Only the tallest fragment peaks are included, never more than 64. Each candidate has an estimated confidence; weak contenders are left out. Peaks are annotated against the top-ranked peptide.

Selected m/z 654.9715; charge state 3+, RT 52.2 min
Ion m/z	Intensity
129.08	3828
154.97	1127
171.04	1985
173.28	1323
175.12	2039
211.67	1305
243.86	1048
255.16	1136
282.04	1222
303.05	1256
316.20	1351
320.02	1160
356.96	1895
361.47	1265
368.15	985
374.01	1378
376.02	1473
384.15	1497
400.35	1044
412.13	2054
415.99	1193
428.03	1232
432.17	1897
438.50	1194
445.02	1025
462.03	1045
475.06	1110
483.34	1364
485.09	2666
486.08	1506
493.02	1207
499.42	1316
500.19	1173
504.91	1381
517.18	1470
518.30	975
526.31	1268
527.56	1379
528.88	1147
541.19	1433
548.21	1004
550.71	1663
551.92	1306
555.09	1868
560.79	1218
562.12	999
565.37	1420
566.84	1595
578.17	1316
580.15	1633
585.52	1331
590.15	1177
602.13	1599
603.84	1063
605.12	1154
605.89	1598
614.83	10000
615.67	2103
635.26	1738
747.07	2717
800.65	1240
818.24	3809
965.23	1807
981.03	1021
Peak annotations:
y1: 175.12
y4: 432.17
y7: 747.07
y8: 818.24
y9: 965.23
y9²⁺: 483.34
y11²⁺: 580.15
b3-H2O: 282.04
Assignment: GNKM[Oxidation]VEEGHFAAEDVASR
Estimated probability: 0.90
PTMs: oxidation on M4 | Calculated monoisotopic mass: 1961.8901 Da | Precursor mass error: +1.3 ppm | Cleavages seen: 6 of 17 | From protein: Spectrin alpha chain, erythrocytic 1 (SPTA1, P02549) | Measured neutral mass: 1961.893 Da | Residues whose order the peaks leave open: G1-E7, G8-H9, A12-D14, V15-S17

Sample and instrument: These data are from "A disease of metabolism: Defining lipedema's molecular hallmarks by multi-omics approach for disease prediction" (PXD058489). The sample is from Homo sapiens. Sample conditions: run type: fraction series; material: subcutaneous adipose tissue; fraction: gel slice 1. The sample was digested using trypsin. Data acquired on Orbitrap Fusion Lumos. Fragment tolerance: 0.5 m/z.